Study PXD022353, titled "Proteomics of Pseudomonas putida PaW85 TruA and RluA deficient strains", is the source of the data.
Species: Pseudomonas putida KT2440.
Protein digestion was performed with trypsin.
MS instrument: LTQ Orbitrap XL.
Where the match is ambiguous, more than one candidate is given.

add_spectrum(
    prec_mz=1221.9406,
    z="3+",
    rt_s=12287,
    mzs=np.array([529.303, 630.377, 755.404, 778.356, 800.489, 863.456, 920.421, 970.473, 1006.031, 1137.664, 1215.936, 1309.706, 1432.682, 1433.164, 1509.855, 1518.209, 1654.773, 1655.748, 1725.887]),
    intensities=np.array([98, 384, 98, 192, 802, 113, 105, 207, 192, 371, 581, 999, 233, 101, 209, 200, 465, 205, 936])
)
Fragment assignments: 630.38: y(5), 800.49: y(7), 1137.66: y(10), 1309.71: y(12), 1509.86: y(14), 755.40: y(14)²⁺, 1725.89: y(16), 863.46: y(16)²⁺, 529.30: b(5), 778.36: b(13)²⁺, 1654.77: b(14), 920.42: b(16)²⁺, 1432.68: b(26)²⁺, 1215.94: p-H2O³⁺
Candidate: ITASRPLEFC(cam)C(cam)YGVGQVSESIGDSHIGILEQLK (prob. 90%)
Modified residues: carbamidomethylation on C10 and carbamidomethylation on C11; Formula: C159H255N43O52S2; Mass error: -2.0 ppm; Matched intensity: 86%; Backbone bonds with an ion: 10 of 32; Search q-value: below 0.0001; Protein: DNA ligase (ligA, Q88F25); Order not shown by the fragments: I1-R5, P6-G13, G15-Q16, S18-E19, S20-I21, G22-D23, S24-I26, G27-I28, L29-K33